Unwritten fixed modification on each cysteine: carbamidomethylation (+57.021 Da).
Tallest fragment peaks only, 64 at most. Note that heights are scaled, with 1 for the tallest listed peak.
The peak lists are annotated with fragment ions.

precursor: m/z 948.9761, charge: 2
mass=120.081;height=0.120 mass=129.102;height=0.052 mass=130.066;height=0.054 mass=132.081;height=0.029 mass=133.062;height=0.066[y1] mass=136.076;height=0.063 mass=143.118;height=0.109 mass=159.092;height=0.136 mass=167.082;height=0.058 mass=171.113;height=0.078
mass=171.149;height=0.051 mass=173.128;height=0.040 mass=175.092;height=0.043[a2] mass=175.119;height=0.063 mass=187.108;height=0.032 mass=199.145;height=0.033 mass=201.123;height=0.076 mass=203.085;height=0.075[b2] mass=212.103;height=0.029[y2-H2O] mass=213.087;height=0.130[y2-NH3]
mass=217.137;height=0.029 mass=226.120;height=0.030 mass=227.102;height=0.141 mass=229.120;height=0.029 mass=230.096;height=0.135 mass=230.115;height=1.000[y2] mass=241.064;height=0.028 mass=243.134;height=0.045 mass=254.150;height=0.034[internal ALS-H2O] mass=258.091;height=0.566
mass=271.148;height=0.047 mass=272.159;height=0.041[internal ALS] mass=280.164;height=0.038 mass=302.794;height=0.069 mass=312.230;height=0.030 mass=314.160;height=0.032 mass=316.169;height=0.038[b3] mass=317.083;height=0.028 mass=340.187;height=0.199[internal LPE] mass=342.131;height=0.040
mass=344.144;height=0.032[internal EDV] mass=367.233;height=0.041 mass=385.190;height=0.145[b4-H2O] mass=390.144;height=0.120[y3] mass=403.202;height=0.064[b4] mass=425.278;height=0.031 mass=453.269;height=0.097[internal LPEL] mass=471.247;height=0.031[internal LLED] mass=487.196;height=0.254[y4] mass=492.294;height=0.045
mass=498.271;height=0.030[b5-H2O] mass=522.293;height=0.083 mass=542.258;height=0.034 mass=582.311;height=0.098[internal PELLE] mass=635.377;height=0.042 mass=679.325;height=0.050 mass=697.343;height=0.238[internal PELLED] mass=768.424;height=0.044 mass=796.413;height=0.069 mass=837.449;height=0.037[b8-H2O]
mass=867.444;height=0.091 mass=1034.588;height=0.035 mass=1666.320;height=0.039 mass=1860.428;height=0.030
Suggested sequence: MALSLPELLEDVVPCPN
Assignment confidence: highly likely, 90%
PTMs: only the fixed ones | Theoretical neutral mass: 1895.9373 Da | Matched intensity: 49% | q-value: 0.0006 | Source protein: Aspartate carbamoyltransferase regulatory chain (pyrI, B4F2M1) | Location: 95-111 | Organism: Proteus mirabilis | Precursor neutral mass: 1895.938 Da | Order taken from the database: M1-A2, L5-V13

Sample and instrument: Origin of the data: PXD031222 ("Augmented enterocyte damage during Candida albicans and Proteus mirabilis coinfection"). The study's record names Candida albicans and Proteus mirabilis HI4320. The sample: strain: HI4320; medium: KBM cell culture medium; treatment: none (unconditioned medium); time: 5 h. The digest was prepared with trypsin. Instrument for these spectra: Q Exactive HF.